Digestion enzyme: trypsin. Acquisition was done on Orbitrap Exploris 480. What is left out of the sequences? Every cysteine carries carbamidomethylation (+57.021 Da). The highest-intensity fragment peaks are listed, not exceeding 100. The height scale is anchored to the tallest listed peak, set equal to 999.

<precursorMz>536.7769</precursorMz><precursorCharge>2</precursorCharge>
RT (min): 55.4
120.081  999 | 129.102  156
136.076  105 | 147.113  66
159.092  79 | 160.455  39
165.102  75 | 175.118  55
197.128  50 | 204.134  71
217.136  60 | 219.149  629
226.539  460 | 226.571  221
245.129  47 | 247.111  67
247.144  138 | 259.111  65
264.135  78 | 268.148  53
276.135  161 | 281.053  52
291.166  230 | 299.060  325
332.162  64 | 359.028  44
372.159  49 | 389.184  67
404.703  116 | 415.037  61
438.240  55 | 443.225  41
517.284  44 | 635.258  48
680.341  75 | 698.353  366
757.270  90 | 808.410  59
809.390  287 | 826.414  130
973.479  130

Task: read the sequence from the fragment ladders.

In neutral form, the 2+ precursor at m/z 536.7769 has a mass of 1071.539 Da.

Take water plus a proton (19.018) as the start and read the y series from the C-terminus:
y1 147.113: +128.095 = K
y2 204.134: +57.021 = G
y3 291.166: +87.032 = S
y4 438.240: +147.074 = F
y6 698.353: +260.113 = a gap consistent with L/I + M(+15.99), or P + Y
y7 826.414: +128.061 = Q
y8 973.479: +147.065 = F
End of the y ladder to MH+: 99.07 = V

Together the steps give VFQ[260.113]FSGK, with each open stretch written as its mass.

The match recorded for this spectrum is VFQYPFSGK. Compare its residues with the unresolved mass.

YP weighs 260.116, for the gap of 260.113.
Total: 1071.539 Da calculated, 1071.539 Da from the precursor.

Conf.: 99%
Ions assigned:
| m/z | ion |
|---|---|
| 120.081 | imm F |
| 129.102 | y1-H2O |
| 136.076 | imm Y |
| 147.113 | y1 |
| 204.134 | y2 |
| 219.149 | a2 |
| 245.129 | internal PF |
| 247.144 | b2 |
| 268.148 | y5++ |
| 276.135 | internal FQ |
| 291.166 | y3 |
| 332.162 | internal PFS |
| 389.184 | internal QYP |
| 404.703 | y7-H2O++ |
| 438.240 | y4 |
| 680.341 | y6-H2O |
| 698.353 | y6 |
| 809.390 | y7-NH3 |
| 826.414 | y7 |
| 973.479 | y8 |